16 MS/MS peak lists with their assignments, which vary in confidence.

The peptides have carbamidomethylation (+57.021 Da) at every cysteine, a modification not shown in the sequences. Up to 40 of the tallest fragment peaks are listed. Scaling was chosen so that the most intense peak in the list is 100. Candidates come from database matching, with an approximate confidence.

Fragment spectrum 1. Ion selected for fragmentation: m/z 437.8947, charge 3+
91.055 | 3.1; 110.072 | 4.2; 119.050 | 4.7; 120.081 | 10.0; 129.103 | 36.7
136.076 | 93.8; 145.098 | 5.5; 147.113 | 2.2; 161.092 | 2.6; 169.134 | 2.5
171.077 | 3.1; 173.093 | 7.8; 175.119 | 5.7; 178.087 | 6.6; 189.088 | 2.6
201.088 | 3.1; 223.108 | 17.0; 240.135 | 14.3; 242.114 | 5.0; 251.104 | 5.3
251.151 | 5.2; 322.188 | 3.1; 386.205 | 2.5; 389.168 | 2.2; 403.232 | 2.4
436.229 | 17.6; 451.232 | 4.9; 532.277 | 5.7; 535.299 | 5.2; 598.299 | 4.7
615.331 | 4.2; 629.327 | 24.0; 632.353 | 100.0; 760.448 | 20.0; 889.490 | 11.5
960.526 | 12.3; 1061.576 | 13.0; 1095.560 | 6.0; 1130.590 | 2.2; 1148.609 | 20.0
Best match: YSTAEKPVFNR
How sure: very strong
Chemical formula: C59H90N16O18; Matched intensity: 73%; Protein match: Glutamine--tRNA ligase (glnS, A0ABD0BRV9); Protein positions: 532-542
Marked peaks:
120.081 imm(F)
136.076 imm(Y)
145.098 int. TA-CO
161.092 int. ST-CO
171.077 int. ST-H2O
173.093 int. TA
175.119 y1
189.088 int. ST
201.088 int. AE
223.108 a2
251.104 b2
389.168 int. STAE
436.229 y3
535.299 y4
615.331 y5-NH3
632.353 y5
760.448 y6
889.490 y7
960.526 y8
1061.576 y9
1130.590 y10-H2O
1148.609 y10

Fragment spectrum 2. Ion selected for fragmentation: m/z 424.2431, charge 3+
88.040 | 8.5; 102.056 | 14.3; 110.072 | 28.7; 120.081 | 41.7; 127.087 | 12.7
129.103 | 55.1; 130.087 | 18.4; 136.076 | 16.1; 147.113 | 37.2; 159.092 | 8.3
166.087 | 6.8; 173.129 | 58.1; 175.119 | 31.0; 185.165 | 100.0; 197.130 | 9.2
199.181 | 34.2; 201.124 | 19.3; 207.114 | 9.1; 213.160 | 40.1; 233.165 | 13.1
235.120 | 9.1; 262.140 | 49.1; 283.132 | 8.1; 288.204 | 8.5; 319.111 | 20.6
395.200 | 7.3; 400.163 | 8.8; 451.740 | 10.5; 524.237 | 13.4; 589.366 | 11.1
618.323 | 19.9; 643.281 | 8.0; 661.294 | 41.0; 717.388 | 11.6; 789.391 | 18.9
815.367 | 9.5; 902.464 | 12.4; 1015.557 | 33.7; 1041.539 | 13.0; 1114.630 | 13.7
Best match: VLLAQQQSQQK
How sure: strong
Chemical formula: C54H95N17O18; Matched intensity: 32%; Protein match: Nuclease SbcCD subunit C (sbcC, A0ABD0BTI2); Protein positions: 234-244
Marked peaks:
129.103 y1-H2O
130.087 y1-NH3
147.113 y1
185.165 a2
213.160 b2
618.323 y5
1041.539 y9-NH3

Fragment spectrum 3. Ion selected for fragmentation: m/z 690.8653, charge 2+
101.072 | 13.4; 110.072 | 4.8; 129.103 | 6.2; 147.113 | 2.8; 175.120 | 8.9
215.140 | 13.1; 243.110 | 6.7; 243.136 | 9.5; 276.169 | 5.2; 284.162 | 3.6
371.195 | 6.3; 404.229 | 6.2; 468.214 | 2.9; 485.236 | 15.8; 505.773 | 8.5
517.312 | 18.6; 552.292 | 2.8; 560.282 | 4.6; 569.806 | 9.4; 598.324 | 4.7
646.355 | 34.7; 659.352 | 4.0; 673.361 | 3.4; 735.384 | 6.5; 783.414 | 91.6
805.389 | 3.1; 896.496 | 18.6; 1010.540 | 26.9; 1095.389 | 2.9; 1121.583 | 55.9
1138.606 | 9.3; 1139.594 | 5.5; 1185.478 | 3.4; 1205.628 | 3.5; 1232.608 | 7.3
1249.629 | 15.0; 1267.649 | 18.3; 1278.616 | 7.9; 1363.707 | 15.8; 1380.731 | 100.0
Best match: LEQNIHELQTR
How sure: very strong
Chemical formula: C58H97N19O20; Matched intensity: 87%; Protein match: Transcriptional regulator SlyA (slyA, A0A7H8UHM2); Protein positions: 135-145
Marked peaks:
101.072 imm(Q)
110.072 imm(H)
175.120 y1
215.140 a2
243.110 int. QN
243.136 b2
276.169 y2
371.195 b3
404.229 y3
468.214 b4-NH3
485.236 b4
505.773 y8 2+
517.312 y4
569.806 y9 2+
598.324 b5
646.355 y5
735.384 b6
783.414 y6
896.496 y7
1010.540 y8
1121.583 y9-NH3
1138.606 y9
1249.629 y10-H2O
1267.649 y10
1380.731 precursor

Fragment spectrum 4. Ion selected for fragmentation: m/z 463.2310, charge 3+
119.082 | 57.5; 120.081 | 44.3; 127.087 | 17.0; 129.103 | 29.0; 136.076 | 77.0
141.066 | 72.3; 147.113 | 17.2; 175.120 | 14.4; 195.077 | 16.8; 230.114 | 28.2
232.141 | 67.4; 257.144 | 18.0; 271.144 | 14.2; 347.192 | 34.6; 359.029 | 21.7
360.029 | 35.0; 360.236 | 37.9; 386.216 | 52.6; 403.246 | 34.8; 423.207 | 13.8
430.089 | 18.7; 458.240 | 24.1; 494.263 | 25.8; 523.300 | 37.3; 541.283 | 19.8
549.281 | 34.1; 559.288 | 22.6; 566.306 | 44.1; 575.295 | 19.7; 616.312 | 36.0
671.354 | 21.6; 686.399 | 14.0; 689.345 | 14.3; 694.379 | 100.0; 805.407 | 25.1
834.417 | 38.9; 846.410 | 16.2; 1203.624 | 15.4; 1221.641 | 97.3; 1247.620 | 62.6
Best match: QAAAQAATGDGLDAK
How sure: very weak
Not ruled out: QAAAQAATGDGIDAK (very weak)
Marked peaks (top candidate):
129.103 y1-H2O
147.113 y1
271.144 b3
541.283 b6
559.288 y12 2+

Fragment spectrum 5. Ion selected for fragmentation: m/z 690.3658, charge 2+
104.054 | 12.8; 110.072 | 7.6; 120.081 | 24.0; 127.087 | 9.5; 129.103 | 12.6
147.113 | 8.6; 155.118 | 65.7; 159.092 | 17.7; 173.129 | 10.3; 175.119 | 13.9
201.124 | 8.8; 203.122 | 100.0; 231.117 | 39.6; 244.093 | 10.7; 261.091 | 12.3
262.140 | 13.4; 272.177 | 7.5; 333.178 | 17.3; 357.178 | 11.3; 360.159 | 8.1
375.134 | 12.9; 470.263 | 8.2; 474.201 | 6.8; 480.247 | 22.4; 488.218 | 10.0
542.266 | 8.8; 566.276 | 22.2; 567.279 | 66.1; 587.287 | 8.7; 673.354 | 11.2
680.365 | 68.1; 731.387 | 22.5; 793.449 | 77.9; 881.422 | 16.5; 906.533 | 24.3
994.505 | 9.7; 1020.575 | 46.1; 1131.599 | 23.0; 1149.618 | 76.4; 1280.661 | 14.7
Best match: VMENLLLSFADK
How sure: very strong
Chemical formula: C62H102N14O19S; Matched intensity: 78%
Marked peaks:
104.054 imm(M)
120.081 imm(F)
129.103 y1-H2O
147.113 y1
173.129 int. LS-CO
201.124 int. LS
203.122 a2
231.117 b2
244.093 int. EN
261.091 int. ME
262.140 y2
333.178 y3
357.178 int. ENL
360.159 b3
375.134 int. MEN
470.263 int. ENLL
474.201 b4
480.247 y4
488.218 int. MENL
567.279 y5
587.287 b5
680.365 y6
793.449 y7
906.533 y8
1020.575 y9
1131.599 y10-H2O
1149.618 y10
1280.661 y11

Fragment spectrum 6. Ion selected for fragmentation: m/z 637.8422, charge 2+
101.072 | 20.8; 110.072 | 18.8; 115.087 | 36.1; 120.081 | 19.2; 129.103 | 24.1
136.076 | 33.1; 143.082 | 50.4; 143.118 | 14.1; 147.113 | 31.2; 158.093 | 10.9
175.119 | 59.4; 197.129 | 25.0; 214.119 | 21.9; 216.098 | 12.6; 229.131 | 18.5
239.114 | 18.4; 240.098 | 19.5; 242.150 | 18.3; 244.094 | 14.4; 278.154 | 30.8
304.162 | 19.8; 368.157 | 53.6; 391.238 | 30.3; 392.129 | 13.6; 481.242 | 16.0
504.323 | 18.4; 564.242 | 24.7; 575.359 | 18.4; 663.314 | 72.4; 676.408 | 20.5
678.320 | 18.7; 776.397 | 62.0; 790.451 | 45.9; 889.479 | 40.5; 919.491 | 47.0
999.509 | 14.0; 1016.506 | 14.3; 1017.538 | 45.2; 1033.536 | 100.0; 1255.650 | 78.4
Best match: AAVNENTALLMK
How sure: very strong
Chemical formula: C54H95N15O18S; Matched intensity: 39%; Protein match: L-seryl-tRNA(Sec) selenium transferase (selA, A0A7H8UCV8); Protein positions: 212-223
Marked peaks:
115.087 a2
129.103 y1-H2O
143.082 b2
147.113 y1
242.150 b3
278.154 y2
391.238 y3
504.323 y4
575.359 y5
676.408 y6
790.451 y7
919.491 y8
1016.506 y9-NH3
1033.536 y9

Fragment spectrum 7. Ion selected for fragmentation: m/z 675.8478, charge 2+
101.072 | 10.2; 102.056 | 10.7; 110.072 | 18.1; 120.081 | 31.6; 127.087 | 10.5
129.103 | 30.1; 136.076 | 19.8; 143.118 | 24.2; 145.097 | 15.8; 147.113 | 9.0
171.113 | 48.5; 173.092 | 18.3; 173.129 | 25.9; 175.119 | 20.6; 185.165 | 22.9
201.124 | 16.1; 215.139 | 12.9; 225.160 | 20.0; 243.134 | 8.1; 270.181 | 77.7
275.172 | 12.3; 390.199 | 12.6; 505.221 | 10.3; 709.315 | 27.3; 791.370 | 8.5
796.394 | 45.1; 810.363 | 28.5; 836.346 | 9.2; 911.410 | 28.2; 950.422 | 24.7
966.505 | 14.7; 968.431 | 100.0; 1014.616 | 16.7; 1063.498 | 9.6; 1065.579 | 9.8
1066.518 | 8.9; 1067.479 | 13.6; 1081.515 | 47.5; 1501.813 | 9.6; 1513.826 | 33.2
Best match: GLVIGTTGFDDAGK
How sure: very strong
Chemical formula: C59H95N15O21; Matched intensity: 57%; Protein match: 4-hydroxy-tetrahydrodipicolinate reductase (dapB, A0A7H8U939); Protein positions: 98-111
Marked peaks:
120.081 imm(F)
129.103 y1-H2O
143.118 a2
147.113 y1
171.113 b2
270.181 b3
275.172 y3
390.199 y4
505.221 y5
709.315 y7
810.363 y8
911.410 y9
950.422 y10-H2O
968.431 y10
1063.498 y11-H2O
1081.515 y11

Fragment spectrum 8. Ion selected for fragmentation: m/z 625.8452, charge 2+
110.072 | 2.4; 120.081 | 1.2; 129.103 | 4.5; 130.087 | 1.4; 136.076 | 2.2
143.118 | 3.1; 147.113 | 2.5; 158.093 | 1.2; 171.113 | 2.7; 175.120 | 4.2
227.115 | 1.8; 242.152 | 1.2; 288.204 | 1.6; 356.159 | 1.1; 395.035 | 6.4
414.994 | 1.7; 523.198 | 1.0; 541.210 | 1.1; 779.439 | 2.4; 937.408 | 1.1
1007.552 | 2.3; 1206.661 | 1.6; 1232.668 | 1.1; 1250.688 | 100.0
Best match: SREVYIVATGR
How sure: strong
Chemical formula: C54H91N17O17; Matched intensity: 77%; Protein match: Ribosomal RNA large subunit methyltransferase E (rlmE, A0A144G6B6); Protein positions: 197-207
Marked peaks:
136.076 imm(Y)
158.093 y1-NH3
175.120 y1
227.115 b2-NH3
356.159 b3-NH3
779.439 y7
1007.552 y9
1250.688 precursor

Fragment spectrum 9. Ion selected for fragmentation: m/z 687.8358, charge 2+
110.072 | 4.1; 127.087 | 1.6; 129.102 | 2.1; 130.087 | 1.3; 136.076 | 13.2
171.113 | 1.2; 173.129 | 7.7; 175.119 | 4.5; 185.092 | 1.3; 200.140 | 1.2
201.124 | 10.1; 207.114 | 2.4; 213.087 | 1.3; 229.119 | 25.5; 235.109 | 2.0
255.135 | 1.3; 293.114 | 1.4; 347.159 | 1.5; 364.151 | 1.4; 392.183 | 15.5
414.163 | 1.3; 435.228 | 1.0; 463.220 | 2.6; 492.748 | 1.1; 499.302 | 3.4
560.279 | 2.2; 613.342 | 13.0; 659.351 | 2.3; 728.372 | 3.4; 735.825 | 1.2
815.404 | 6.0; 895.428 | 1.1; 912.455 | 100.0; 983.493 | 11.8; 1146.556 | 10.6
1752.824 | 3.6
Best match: VEYAPSDNPQVR
How sure: very strong
Chemical formula: C59H91N17O21; Matched intensity: 88%; Protein match: Glycerone kinase (HWQ14_07565, A0A7H8UCH0); Protein positions: 347-358
Marked peaks:
136.076 imm(Y)
175.119 y1
185.092 int. PS
201.124 a2
207.114 int. YA-CO
229.119 b2
235.109 int. YA
293.114 int. EY
364.151 int. EYA
392.183 b3
414.163 int. PSDN
435.228 a4
463.220 b4
499.302 y4
560.279 b5
613.342 y5
728.372 y6
815.404 y7
895.428 y8-NH3
912.455 y8
983.493 y9
1146.556 y10

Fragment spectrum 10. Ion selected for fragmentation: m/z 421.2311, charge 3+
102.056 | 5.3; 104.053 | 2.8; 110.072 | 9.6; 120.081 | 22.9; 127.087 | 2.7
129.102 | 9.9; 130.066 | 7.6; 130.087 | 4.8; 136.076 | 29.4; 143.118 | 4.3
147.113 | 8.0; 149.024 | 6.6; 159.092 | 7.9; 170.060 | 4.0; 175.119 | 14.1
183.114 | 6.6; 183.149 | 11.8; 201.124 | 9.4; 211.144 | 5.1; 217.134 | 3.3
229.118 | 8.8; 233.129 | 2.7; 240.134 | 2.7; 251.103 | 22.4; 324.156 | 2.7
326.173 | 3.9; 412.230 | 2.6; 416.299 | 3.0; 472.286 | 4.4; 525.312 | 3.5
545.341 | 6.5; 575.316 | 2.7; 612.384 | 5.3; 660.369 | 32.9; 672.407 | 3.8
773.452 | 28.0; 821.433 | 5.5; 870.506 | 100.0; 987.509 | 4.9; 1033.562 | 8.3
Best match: IDYPLDELKR
How sure: very strong
Chemical formula: C57H92N14O18; Matched intensity: 62%
Marked peaks:
102.056 imm(E)
136.076 imm(Y)
175.119 y1
183.149 int. PL-CO
201.124 a2
211.144 int. PL
229.118 b2
326.173 int. PLD
416.299 y3
545.341 y4
660.369 y5
773.452 y6
870.506 y7
1033.562 y8

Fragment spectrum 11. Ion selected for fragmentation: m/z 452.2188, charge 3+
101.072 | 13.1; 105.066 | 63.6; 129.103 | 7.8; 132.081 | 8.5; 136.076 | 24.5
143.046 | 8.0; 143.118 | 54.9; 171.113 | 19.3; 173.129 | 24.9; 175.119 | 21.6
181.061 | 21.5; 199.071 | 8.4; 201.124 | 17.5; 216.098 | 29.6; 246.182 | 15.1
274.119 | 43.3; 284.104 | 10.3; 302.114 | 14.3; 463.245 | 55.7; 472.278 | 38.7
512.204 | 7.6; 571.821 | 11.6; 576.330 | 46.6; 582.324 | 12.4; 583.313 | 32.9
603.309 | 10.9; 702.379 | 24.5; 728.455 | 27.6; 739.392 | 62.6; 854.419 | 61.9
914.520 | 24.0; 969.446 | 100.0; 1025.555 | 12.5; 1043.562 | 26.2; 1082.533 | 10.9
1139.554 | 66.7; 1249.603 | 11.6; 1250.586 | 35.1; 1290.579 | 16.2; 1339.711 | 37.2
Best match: SQGLDDYICKR
How sure: very strong
Chemical formula: C56H91N17O20S; Matched intensity: 55%
Marked peaks:
101.072 imm(Q)
136.076 imm(Y)
143.118 int. GL-CO
171.113 int. GL
175.119 y1
199.071 b2-NH3
216.098 b2
463.245 y3
576.330 y4
739.392 y5
854.419 y6
969.446 y7
1082.533 y8
1139.554 y9
1249.603 y10-H2O
1250.586 y10-NH3

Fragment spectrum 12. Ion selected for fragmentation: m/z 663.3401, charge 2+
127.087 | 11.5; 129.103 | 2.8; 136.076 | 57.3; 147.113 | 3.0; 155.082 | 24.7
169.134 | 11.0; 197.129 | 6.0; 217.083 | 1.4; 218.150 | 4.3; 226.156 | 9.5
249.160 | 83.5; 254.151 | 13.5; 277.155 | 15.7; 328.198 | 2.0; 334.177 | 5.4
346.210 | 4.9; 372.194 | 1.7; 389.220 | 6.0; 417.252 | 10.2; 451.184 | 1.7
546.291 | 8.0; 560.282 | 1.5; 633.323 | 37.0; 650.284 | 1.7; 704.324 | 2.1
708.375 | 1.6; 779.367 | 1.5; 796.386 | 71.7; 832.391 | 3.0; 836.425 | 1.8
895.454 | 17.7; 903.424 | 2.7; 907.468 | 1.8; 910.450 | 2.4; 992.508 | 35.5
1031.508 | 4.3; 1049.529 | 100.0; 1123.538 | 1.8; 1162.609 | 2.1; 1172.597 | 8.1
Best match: YIGPVYSEAQAK
How sure: very strong
Chemical formula: C61H92N14O19; Matched intensity: 90%
Marked peaks:
127.087 int. GP-CO
129.103 y1-H2O
136.076 imm(Y)
147.113 y1
155.082 int. GP
169.134 int. PV-CO
197.129 int. PV
217.083 int. SE
218.150 y2
249.160 a2
254.151 int. GPV
277.155 b2
328.198 y3-H2O
334.177 b3
346.210 y3
451.184 int. YSEA
546.291 y5
633.323 y6
779.367 y7-NH3
796.386 y7
895.454 y8
992.508 y9
1049.529 y10
1162.609 y11

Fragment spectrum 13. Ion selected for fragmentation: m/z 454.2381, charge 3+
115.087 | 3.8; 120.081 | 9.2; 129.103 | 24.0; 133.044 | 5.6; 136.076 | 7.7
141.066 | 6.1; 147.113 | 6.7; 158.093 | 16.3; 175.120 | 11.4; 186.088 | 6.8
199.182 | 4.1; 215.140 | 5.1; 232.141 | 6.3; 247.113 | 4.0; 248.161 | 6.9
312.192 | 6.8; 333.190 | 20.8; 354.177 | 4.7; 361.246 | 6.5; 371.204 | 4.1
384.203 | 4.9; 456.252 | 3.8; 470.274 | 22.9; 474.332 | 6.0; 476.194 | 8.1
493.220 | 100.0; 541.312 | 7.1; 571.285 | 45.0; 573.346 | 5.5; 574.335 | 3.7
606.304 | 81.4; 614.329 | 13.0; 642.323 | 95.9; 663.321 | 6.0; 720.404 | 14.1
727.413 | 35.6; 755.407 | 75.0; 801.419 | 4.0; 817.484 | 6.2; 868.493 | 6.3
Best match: AVREDAIICTGR
How sure: very strong
Chemical formula: C55H97N19O19S; Matched intensity: 74%
Marked peaks:
133.044 imm(C(cam))
158.093 y1-NH3
175.120 y1
232.141 y2
247.113 y4 2+
333.190 y3
476.194 y4-NH3
493.220 y4
571.285 b5
606.304 y5
614.329 a6
642.323 b6
727.413 a7
755.407 b7
868.493 b8

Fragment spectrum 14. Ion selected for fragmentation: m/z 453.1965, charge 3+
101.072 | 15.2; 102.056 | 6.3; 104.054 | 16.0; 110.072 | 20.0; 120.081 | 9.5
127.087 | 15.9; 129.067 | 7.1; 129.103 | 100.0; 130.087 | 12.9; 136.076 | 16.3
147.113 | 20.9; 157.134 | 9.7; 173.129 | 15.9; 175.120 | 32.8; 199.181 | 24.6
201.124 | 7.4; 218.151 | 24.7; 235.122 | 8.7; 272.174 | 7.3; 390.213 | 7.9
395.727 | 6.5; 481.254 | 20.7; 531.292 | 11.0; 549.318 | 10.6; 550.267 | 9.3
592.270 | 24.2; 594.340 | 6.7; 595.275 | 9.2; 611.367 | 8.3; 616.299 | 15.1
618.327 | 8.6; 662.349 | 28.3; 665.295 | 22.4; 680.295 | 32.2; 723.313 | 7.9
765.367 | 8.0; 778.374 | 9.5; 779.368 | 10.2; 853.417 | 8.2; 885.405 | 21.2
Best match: MKGDM(ox)PSDFDAK
How sure: weak
Not ruled out: M(ox)KGDMPSDFDAK (very weak)
Marked peaks (top candidate):
104.054 imm(M)
120.081 imm(F)
129.103 y1-H2O
130.087 y1-NH3
147.113 y1
201.124 y2-NH3
218.151 y2
595.275 y5
779.368 y7

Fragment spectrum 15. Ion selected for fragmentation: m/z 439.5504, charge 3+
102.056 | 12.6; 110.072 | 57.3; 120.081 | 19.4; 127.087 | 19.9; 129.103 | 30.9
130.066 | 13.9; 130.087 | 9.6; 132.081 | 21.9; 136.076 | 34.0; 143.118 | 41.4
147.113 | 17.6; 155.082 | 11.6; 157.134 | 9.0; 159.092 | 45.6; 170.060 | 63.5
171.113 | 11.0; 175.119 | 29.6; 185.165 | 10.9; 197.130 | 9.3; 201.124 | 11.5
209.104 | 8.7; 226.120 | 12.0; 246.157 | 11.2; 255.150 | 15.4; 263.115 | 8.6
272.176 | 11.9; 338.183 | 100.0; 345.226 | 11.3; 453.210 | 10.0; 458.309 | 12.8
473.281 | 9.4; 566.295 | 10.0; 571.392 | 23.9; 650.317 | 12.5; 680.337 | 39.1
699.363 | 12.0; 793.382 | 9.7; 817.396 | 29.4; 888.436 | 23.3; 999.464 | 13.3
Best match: WLEAHNIDYR
How sure: very strong
Chemical formula: C60H85N17O17; Matched intensity: 49%; Protein match: ArsC family reductase (HWQ14_11515, A0A7H8UEE0); Protein positions: 19-28
Marked peaks:
102.056 imm(E)
110.072 imm(H)
136.076 imm(Y)
159.092 imm(W)
175.119 y1
209.104 int. AH
272.176 a2
338.183 y2
453.210 y3
566.295 y4
680.337 y5
817.396 y6
888.436 y7
999.464 y8-H2O

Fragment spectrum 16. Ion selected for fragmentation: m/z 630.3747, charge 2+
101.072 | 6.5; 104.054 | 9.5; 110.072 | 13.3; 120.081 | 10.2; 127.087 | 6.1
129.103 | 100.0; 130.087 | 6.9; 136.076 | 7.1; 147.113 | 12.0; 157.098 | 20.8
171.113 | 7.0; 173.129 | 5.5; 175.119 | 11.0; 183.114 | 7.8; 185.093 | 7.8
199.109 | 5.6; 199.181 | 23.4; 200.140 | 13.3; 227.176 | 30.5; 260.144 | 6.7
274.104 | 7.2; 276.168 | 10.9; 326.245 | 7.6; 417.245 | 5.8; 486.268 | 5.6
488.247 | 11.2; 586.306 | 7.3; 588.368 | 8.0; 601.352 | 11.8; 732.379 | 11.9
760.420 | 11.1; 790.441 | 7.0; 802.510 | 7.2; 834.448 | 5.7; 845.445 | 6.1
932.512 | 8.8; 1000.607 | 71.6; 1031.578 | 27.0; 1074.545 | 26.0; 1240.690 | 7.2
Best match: MKPTTISLLQK
How sure: strong
Chemical formula: C56H102N14O16S; Matched intensity: 40%; Protein match: 3-methyl-2-oxobutanoate hydroxymethyltransferase (panB, A0AB37VK12); Protein positions: 1-11
Marked peaks:
101.072 imm(Q)
104.054 imm(M)
129.103 y1-H2O
130.087 y1-NH3
147.113 y1
260.144 b2
588.368 y5
802.510 y7
1000.607 y9

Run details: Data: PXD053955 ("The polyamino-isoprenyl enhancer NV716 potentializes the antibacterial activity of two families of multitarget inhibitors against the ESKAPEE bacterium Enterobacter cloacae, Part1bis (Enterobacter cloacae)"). The sample was obtained from Enterobacter cloacae. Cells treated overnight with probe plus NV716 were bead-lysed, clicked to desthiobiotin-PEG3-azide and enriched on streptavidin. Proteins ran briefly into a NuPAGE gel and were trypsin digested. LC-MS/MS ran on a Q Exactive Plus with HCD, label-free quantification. Cleaved with trypsin. Acquisition was done on Q Exactive Plus. The software merged each recognised isotope cluster into one peak at charge 1.